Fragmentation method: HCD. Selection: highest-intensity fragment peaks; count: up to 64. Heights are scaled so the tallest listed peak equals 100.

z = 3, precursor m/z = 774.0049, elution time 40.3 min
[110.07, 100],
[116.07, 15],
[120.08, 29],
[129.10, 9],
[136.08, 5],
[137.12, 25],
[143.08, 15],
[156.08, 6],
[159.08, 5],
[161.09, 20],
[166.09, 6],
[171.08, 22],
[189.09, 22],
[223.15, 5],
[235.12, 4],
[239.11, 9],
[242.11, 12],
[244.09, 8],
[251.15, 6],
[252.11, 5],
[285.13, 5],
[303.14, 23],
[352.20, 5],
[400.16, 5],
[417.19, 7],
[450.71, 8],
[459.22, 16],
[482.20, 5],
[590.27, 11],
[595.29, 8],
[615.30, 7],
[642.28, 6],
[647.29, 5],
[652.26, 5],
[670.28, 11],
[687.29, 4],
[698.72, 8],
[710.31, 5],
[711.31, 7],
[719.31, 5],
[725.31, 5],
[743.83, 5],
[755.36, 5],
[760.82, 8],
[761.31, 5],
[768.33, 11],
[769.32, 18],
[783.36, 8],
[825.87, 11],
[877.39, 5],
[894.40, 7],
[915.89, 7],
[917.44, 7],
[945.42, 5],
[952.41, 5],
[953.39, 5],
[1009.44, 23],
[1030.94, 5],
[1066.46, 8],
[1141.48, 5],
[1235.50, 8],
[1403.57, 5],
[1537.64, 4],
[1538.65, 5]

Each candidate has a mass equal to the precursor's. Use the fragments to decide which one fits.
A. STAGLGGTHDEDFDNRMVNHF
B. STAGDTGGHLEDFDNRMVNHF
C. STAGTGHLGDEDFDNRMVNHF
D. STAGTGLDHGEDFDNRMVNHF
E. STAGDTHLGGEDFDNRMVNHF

The peptide is STAGDTHLGGEDFDNRMVNHF (E).

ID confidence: almost certain
Explained peaks:
110.07	imm H
120.08	imm F
161.09	a2
166.09	y1
171.08	b2-H2O
189.09	b2
223.15	int(HL-CO)
239.11	int(TH)
242.11	b3-H2O
244.09	int(AGD)
251.15	int(HL)
252.11	int(NH)
285.13	y2-H2O
303.14	y2
352.20	int(THL)
400.16	y3-NH3
417.19	y3
450.71	y7-NH3(2+)
459.22	y7(2+)
590.27	y9(2+)
652.26	b7-H2O
670.28	b7
711.31	y19(3+)
755.36	a8
760.82	y13-NH3(2+)
768.33	precursor-NH3(3+)
769.32	y13(2+)
783.36	b8
825.87	y14(2+)
894.40	y15(2+)
917.44	y7
952.41	b18(2+)
1009.44	b19(2+)
1030.94	y18(2+)
1066.46	y19(2+)
1141.48	b12
1403.57	b14
1537.64	y13
1538.65	y13 isotope